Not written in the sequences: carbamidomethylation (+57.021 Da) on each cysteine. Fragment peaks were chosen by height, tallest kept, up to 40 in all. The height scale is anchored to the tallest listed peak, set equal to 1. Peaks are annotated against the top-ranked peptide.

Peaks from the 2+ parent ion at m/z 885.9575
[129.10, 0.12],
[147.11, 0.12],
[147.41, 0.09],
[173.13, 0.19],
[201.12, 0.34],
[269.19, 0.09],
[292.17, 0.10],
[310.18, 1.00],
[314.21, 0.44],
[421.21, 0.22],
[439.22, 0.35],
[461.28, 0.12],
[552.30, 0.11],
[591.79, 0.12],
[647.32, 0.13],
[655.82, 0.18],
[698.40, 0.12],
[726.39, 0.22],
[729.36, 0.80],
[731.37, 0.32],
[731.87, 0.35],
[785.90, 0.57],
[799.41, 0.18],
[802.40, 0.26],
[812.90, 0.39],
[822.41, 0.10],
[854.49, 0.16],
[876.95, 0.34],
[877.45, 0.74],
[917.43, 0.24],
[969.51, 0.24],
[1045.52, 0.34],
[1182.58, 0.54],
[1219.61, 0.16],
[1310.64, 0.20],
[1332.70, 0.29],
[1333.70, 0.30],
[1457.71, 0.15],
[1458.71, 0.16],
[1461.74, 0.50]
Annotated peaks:
  147.11 y1 +K
  310.18 y2 +Y
  439.22 y3 +E
  552.30 y4 +I
  802.40 y6 +SY
  917.43 y7 +D
  1045.52 y8 +K
  1182.58 y9 +H
  591.79 y9^2
  1310.64 y10 +Q
  655.82 y10^2
  1457.71 y11 +F
  729.36 y11^2
  785.90 y12^2 +I
  201.12 b2 +SL
  314.21 b3 +I
  461.28 b4 +F
  726.39 b6 +QH
  854.49 b7 +K
  969.51 b8 +D
  1219.61 b10 +SY
  1332.70 b11 +I
  1461.74 b12 +E
  731.37 b12^2
  812.90 b13^2 +Y
  129.10 y1-H2O
  292.17 y2-H2O
  421.21 y3-H2O
  647.32 y10-NH3^2
  173.13 a2
  698.40 a6
  876.95 parent-H2O^2
  731.87 b12^2 13C
  1333.70 b11 13C
  1458.71 y11 13C
Leading candidate: SLIFQHKDSYIEYK (confidence 99%)
PTMs: none
Molecular formula: C83H123N19O24
Calculated mass: 1769.8988 Da
Precursor mass error: +0.9 ppm
Residues whose order the peaks leave open: S1-L2, S9-Y10

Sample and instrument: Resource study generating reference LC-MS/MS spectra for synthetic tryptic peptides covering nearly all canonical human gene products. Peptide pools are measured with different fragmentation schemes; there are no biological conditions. Conditions of this sample: run type: standard. Acquired with HCD fragmentation. Source: synthetic peptides.